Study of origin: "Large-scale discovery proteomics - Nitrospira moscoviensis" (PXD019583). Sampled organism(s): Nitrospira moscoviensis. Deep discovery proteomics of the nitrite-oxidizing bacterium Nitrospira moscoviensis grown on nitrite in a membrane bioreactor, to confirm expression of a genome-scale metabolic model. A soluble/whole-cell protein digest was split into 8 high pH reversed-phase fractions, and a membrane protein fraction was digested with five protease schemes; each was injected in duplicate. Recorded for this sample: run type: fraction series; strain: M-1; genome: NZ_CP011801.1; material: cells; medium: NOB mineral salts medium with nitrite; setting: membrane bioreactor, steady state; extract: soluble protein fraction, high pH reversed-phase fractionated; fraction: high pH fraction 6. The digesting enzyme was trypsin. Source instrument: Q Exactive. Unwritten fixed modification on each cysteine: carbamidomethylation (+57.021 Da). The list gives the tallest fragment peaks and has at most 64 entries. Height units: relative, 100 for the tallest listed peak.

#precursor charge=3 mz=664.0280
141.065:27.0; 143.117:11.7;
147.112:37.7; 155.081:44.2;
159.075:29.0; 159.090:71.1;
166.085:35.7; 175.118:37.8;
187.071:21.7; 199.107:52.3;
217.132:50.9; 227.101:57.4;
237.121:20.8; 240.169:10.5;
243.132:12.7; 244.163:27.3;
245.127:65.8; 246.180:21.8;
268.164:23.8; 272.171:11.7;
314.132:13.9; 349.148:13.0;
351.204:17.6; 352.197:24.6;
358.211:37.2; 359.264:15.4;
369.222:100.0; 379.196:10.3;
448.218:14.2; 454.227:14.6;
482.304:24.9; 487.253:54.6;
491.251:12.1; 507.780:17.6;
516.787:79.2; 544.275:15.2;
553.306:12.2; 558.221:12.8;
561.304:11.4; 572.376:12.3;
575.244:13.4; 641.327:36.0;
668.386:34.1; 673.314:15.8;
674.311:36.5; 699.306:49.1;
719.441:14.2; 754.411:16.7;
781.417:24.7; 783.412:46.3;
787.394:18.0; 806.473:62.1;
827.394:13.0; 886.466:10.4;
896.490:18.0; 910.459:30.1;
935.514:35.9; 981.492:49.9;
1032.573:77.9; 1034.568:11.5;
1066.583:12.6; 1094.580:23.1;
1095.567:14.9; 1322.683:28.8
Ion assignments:
159.09  W immonium
175.12  y1
272.17  y2
352.20  y3-NH3
369.22  y3
482.30  y4
491.25  b9²⁺
553.31  b5
668.39  y5
781.42  b7
783.41  y6
896.49  y7
910.46  b8
981.49  b9
1066.58  a10
1094.58  b10
1322.68  b12
First choice: ALRPDIDEALLDWLPPR [high]
Modified residues: none
Formula: C91H144N24O26
Theoretical neutral mass: 1989.0684 Da
Precursor mass error: -3.1 ppm
Bond coverage: 11 of 16
Source protein: Peptidase C14 caspase domain-containing protein (NITMOv2_3684, A0A0K2GGK9)
Protein positions: 429-445
Protein's organism: Nitrospira moscoviensis
Residues the ladder does not order: A1-D5, I6-D7